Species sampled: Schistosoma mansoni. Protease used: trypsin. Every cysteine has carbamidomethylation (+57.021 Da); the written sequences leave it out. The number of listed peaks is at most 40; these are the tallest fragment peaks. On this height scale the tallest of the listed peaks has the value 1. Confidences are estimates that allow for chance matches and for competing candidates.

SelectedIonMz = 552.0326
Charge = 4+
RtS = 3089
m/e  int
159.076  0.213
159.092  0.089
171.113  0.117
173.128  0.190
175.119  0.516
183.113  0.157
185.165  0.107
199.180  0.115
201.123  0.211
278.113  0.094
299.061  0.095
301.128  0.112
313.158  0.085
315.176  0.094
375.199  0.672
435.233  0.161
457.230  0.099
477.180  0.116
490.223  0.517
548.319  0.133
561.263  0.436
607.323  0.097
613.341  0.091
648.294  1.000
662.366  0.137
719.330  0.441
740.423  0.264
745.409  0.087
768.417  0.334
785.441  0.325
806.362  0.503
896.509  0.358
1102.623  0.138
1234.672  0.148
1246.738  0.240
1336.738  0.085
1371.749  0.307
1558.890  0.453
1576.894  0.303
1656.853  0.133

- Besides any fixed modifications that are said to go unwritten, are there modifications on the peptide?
  Negative.

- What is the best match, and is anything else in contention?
  - HYRPTIKPTTGFSASADAER (99%)

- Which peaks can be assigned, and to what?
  {"internal TG": 159.076, "y(1)": 175.119, "b(2)": 301.128, "y(3)": 375.199, "b(3)": 457.230, "y(4)": 490.223, "y(5)": 561.263, "y(6)": 648.294, "y(7)": 719.330, "a(6)": 740.423, "b(6)": 768.417, "y(8)": 806.362, "b(7)": 896.509, "b(11)-H2O": 1234.672}

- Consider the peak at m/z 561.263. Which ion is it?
  The peak at m/z 561.263 is the ion y(5), which here means the last 5 residues (ADAER), charge 1+.

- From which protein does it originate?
  Annexin B22 (Smp_074150, C4QH88), residues 23 to 42.

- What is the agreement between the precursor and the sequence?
  Theoretical m/z = 552.0316, thus error = +1.8 ppm.